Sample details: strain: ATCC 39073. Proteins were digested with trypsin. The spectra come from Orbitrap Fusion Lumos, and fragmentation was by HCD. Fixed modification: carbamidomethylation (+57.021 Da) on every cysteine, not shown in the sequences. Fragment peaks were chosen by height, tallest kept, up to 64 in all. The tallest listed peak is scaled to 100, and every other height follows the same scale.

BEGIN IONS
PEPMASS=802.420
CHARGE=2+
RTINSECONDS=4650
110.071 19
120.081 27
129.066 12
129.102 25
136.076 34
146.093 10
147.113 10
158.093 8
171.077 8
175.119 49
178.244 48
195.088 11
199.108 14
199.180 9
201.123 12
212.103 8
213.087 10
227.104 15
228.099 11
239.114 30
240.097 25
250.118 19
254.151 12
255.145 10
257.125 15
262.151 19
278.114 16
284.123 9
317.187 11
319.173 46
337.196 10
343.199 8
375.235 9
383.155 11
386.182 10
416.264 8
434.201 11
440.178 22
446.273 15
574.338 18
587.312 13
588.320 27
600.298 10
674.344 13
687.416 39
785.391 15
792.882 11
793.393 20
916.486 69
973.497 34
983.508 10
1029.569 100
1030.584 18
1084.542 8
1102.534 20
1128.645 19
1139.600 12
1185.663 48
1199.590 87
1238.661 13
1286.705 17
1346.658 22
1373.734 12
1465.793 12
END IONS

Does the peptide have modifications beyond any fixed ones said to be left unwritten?
No, none.

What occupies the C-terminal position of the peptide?
The residue is arginine (R).

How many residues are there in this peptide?
Number of residues: 15.

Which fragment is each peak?
175.119: y1 +R | 262.151: y2 +S | 375.235: y3 +I | 446.273: y4 +A | 574.338: y5 +Q | 687.416: y6 +I | 916.486: y8 +ND | 1029.569: y9 +L | 1128.645: y10 +V | 1185.663: y11 +G | 1286.705: y12 +T | 1373.734: y13 +S | 158.093: y1-NH3 | 213.087: b2-H2O

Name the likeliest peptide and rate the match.
#1 ETSTGVLNDIQAISR (0.99)

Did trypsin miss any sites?
Zero missed sites.